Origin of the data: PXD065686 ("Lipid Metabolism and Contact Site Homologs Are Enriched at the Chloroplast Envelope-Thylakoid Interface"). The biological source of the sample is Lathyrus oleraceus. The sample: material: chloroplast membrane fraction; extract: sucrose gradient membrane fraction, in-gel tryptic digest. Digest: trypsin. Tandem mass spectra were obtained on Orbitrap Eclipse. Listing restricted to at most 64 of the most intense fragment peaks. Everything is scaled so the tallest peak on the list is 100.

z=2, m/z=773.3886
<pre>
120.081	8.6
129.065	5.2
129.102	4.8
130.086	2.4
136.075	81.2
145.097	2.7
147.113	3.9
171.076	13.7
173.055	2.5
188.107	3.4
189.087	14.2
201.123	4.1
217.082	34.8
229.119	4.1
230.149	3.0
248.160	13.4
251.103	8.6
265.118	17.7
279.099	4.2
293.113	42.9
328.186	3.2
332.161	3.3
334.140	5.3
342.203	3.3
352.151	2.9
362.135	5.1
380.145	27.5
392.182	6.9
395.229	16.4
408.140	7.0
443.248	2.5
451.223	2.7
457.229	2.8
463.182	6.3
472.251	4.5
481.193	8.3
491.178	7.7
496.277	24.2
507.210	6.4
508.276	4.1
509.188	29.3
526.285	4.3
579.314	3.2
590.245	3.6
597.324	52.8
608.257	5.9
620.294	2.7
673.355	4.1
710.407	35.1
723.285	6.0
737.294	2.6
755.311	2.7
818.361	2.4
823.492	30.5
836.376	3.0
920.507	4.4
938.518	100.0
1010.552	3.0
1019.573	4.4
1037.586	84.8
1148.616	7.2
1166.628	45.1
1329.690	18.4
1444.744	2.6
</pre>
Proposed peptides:
1) TDYEVDLITTFTK (confidence 80%)
2) TDYEVDILTTFTK (confidence 15%)
These differ only by I and L, which have the same mass.
Peak assignments under the best match:
147.113: y1
248.160: y2
395.229: y3
496.277: y4
597.324: y5
710.407: y6
823.492: y7
938.518: y8
1037.586: y9
1166.628: y10
1329.690: y11
217.082: b2
380.145: b3
509.188: b4
608.257: b5
723.285: b6
129.102: y1-H2O
130.086: y1-NH3
230.149: y2-H2O
579.314: y5-H2O
920.507: y8-H2O
1019.573: y9-H2O
1148.616: y10-H2O
362.135: b3-H2O
491.178: b4-H2O
590.245: b5-H2O
818.361: b7-H2O
189.087: a2
352.151: a3
481.193: a4
201.123: int. EV-CO
229.119: int. EV
251.103: int. DY-CO
265.118: int. YE-CO
279.099: int. DY
293.113: int. YE
328.186: int. VDL
342.203: int. DLI
392.182: int. YEV
408.140: int. DYE
443.248: int. DLIT
457.229: int. EVDL
507.210: int. DYEV
120.081: Imm-F
136.075: Imm-Y